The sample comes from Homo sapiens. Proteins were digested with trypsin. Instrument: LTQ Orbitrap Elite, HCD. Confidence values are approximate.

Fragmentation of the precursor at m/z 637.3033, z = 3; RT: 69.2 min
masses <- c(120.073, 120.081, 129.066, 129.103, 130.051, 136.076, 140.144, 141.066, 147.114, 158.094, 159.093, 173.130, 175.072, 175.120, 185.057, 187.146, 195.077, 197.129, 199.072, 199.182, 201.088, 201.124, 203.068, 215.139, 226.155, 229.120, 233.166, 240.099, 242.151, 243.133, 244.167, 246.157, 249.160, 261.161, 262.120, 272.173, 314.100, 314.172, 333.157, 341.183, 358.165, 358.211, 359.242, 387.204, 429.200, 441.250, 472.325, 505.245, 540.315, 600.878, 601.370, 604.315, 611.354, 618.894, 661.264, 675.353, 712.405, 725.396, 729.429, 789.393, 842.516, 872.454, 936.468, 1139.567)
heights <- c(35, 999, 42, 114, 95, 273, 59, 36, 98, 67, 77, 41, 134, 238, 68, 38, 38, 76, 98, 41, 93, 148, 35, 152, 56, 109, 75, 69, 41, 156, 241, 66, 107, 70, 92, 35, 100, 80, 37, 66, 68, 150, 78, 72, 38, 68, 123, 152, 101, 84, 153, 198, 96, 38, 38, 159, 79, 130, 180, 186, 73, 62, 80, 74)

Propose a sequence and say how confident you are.
1. DSETDLEALFNAVM[Oxidation]NPK (confident, 99%)

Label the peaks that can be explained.
y1 147.114
y2 244.167
y3 358.211
y4 505.245
y5 604.315
y6 675.353
y7 789.393
y8 936.468
b2 203.068
b6 661.264
y1-H2O 129.103
y2-H2O 226.155
y3-NH3 341.183
y4-CH4SO 441.250
y5-CH4SO 540.315
y6-CH4SO 611.354
y7-CH4SO 725.396
b2-H2O 185.057
b3-H2O 314.100
a2 175.072
internal LEA 314.172
internal FNA 333.157
internal DLE 358.165
internal DLEA 429.200
imm(F) 120.081